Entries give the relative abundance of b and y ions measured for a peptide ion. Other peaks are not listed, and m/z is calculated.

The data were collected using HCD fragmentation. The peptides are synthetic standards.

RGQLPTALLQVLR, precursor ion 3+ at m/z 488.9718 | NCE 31
[175.119,20] y1, [228.140,3] b4^2+,
[258.169,2] y4^2+, [276.666,4] b5^2+,
[288.203,14] y2, [314.711,4] y5^2+,
[327.190,5] b6^2+, [342.188,17] b3,
[362.709,4] b7^2+, [371.253,1] y6^2+,
[387.271,34] y3, [419.251,2] b8^2+,
[455.272,59] b4, [475.793,1] b9^2+,
[505.821,1] y9^2+, [515.330,100] y4,
[628.414,96] y5, [653.373,21] b6,
[724.410,71] b7, [741.498,35] y6,
[812.535,26] y7, [837.494,48] b8,
[913.583,12] y8, [950.578,5] b9,
[1010.636,4] y9, [1078.637,2] b10

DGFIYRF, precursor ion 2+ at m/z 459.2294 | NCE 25
[166.086,5] y1, [173.056,9] b2,
[299.671,5] y4^2+, [320.124,41] b3,
[322.187,9] y2, [373.205,12] y5^2+,
[433.208,2] b4, [485.251,99] y3,
[598.335,100] y4, [745.403,12] y5,
[752.373,2] b6, [802.425,2] y6

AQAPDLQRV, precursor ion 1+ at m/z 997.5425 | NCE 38
[200.103,44] b2, [271.140,31] b3,
[274.187,16] y2, [402.246,9] y3,
[515.330,100] y4, [596.304,18] b6,
[727.410,13] y6, [880.464,12] b8

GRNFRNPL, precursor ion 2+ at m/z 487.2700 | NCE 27
[214.130,11] b2, [229.155,57] y2,
[316.175,29] b5^2+, [328.173,6] b3,
[343.198,11] y3, [373.196,100] b6^2+,
[421.723,8] b7^2+, [499.299,10] y4,
[631.342,10] b5, [646.367,11] y5,
[760.410,35] y6

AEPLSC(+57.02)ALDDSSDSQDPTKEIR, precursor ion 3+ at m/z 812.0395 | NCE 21
[201.087,43] b2, [298.140,7] b3,
[411.224,14] b4, [498.256,14] b5,
[739.342,21] y13^2+, [796.855,14] y14^2+,
[853.397,21] y15^2+, [888.916,21] y16^2+,
[968.931,29] y17^2+, [1012.447,64] y18^2+,
[1117.516,100] y20^2+

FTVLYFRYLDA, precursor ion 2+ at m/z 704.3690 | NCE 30
[205.082,16] y2, [249.123,38] b2,
[348.192,19] b3, [461.276,11] b4,
[637.330,15] y5, [784.399,51] y6,
[927.509,6] b7, [947.462,100] y7,
[1060.546,81] y8, [1090.572,7] b8,
[1159.615,43] y9, [1203.656,8] b9,
[1260.662,7] y10

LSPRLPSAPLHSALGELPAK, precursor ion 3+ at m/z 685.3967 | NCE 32
[147.113,33] y1, [201.123,12] b2,
[218.150,14] y2, [315.203,100] y3,
[411.745,4] b8^2+, [428.287,22] y4,
[454.277,6] b4, [460.272,16] b9^2+,
[516.814,4] b10^2+, [567.361,4] b5,
[585.343,39] b11^2+, [614.351,24] y6,
[616.854,12] y12^2+, [628.859,39] b12^2+,
[652.372,2] y13^2+, [664.378,24] b13^2+,
[720.920,22] b14^2+, [727.435,22] y7,
[744.414,4] y15^2+, [749.430,16] b15^2+,
[751.446,4] b7, [798.472,31] y8,
[800.956,6] y16^2+, [813.952,71] b16^2+,
[822.483,57] b8, [870.494,31] b17^2+,
[885.504,67] y9, [919.020,4] b18^2+,
[954.539,6] b19^2+, [1032.620,80] b10,
[1135.647,4] y11

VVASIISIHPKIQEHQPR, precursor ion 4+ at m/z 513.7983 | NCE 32
[175.119,5] y1, [199.144,96] b2,
[269.148,4] y4^2+, [270.181,11] b3,
[357.213,2] b4, [397.699,2] y6^2+,
[400.230,8] y3, [423.899,10] y10^3+,
[461.593,4] y11^3+, [490.604,25] y12^3+,
[518.288,6] y8^2+, [528.299,50] y13^3+,
[537.289,13] y4, [565.993,24] y14^3+,
[566.815,77] y9^2+, [595.004,24] y15^3+,
[618.683,28] y16^3+, [635.344,46] y10^2+,
[651.706,1] y17^3+, [666.332,7] y5,
[691.886,15] y11^2+, [735.402,100] y12^2+,
[791.944,91] y13^2+, [794.390,7] y6,
[848.486,18] y14^2+, [892.002,16] y15^2+,
[907.474,6] y7, [927.521,5] y16^2+,
[1035.569,3] y8, [1132.622,30] y9,
[1269.681,1] y10

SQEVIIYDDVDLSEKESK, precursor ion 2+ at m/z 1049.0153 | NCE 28
[216.098,48] b2, [345.140,80] b3,
[444.209,100] b4, [557.293,48] b5,
[670.377,16] b6, [707.357,20] y6,
[820.441,12] y7, [827.415,12] y14^2+,
[935.468,16] y8, [941.470,8] y16^2+,
[1034.536,16] y9, [1149.563,24] y10,
[1264.590,28] y11, [1427.654,100] y12,
[1540.738,80] y13, [1653.822,36] y14

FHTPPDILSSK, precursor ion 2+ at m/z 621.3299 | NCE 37
[147.113,5] y1, [234.145,7] y2,
[285.135,100] b2, [321.177,11] y3,
[386.182,20] b3, [428.742,3] y8^2+,
[434.261,8] y4, [547.345,8] y5,
[662.372,3] y6, [695.315,1] b6,
[759.425,12] y7, [808.399,2] b7,
[856.477,48] y8, [957.525,13] y9

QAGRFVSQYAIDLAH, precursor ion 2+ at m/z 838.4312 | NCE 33
[156.077,100] y1, [227.114,33] y2,
[340.198,11] y3, [413.226,2] b4,
[437.730,4] b8^2+, [455.225,11] y4,
[519.262,8] b9^2+, [554.780,10] b10^2+,
[560.294,2] b5, [568.309,3] y5,
[611.322,2] b11^2+, [639.346,2] y6,
[659.362,4] b6, [668.836,7] b12^2+,
[738.883,1] y13^2+, [746.394,3] b7,
[802.409,1] y7, [874.453,9] b8,
[1017.500,2] y9, [1037.516,5] b9,
[1108.553,10] b10, [1221.637,5] b11,
[1336.664,37] b12, [1449.749,9] b13,
[1476.759,1] y13, [1520.786,21] b14